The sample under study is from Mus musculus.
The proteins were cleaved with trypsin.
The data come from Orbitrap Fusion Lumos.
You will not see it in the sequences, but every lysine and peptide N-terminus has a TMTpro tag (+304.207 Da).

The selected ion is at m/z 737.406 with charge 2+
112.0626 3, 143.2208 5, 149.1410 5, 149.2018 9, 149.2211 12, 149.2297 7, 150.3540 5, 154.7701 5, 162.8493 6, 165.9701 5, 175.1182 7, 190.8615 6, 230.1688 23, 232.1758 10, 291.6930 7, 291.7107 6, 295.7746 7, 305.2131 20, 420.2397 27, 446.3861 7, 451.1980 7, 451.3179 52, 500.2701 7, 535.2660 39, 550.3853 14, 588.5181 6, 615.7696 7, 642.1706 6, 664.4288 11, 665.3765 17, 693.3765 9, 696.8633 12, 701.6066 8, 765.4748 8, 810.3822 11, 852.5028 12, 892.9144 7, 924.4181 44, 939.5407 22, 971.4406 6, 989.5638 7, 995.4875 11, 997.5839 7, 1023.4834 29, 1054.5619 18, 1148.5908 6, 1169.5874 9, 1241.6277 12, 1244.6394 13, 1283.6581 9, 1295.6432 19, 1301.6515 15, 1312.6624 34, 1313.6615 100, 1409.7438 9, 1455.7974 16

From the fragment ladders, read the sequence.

For the precursor at m/z 737.406 in charge state 2+, the neutral mass is 1472.797 Da.

Take water plus a proton (19.018) as the start and read the y series from the C-terminus:
y1 451.3179: +432.3001 = K(+304.21)
y2 550.3853: +99.0674 = V
y3 664.4288: +114.0435 = N
y4 765.4748: +101.0460 = T
y5 852.5028: +87.0280 = S
y6 939.5407: +87.0379 = S
y7 1054.5619: +115.0212 = D
Going from the last y ion to the whole peptide (MH+): 419.24 = D with the terminal +304.21

b series from the N-terminal end, starting value H+ (1.007):
b1 420.2397: +419.2324 = D with the terminal +304.21
b2 535.2660: +115.0263 = D
b ion 810.3822: +275.1162 = a gap that could be F + Q
b ion 924.4181: +114.0359 = N
b ion 1023.4834: +99.0653 = V
From the final b ion to the full peptide (MH+, water subtracted): 432.31 = K(+304.21)

Peptide: DDSSTNVK | calculated mass: 1472.797 Da.

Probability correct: 0.99
Labelled peaks: y1 = 451.3179; y2 = 550.3853; y3 = 664.4288; y4 = 765.4748; y5 = 852.5028; y6 = 939.5407; y7 = 1054.5619; b1 = 420.2397; b2 = 535.2660; b5 = 810.3822; b6 = 924.4181; b7 = 1023.4834; a7 = 995.4875; tag ion = 305.2131